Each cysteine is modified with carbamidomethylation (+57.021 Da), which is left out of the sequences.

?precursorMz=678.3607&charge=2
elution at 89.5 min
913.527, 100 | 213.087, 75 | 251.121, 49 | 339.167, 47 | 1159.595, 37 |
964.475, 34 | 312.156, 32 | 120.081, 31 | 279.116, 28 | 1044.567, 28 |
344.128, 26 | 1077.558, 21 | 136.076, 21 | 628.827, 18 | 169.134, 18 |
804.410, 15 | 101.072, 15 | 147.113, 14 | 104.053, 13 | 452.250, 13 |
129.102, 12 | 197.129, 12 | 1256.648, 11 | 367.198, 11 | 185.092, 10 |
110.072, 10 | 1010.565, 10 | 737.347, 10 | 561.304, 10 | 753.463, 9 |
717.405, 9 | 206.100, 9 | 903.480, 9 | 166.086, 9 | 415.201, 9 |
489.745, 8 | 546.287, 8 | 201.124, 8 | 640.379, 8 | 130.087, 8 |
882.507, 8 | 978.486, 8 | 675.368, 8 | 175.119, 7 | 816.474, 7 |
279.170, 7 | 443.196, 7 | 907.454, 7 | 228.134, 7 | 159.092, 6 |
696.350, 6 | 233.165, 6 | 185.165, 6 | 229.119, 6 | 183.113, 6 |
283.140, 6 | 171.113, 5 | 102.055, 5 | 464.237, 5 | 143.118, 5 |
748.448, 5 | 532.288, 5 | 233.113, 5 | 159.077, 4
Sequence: VPDMPVRPGQLF - 99%
Modified residues: none
Calculated monoisotopic mass: 1354.7067 Da
Mass error: +0.1 ppm
Neutral mass: 1354.707 Da
Ion assignments: 101.072 imm Q; 104.053 imm M; 120.081 imm F; 166.086 y1; 169.134 a2; 197.129 b2; 279.170 y2; 283.140 internal PGQ; 312.156 b3; 344.128 internal PDM; 415.201 a4; 443.196 b4; 561.304 y5; 628.827 y11^2+; 696.350 internal PDMPVR; 717.405 y6; 816.474 y7; 913.527 y8; 1044.567 y9; 1077.558 b10; 1159.595 y10; 1256.648 y11

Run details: This one is from Homo sapiens. Recorded for this sample: material: saliva; clinical group: healthy; fraction: 6. Peptides were fragmented with HCD.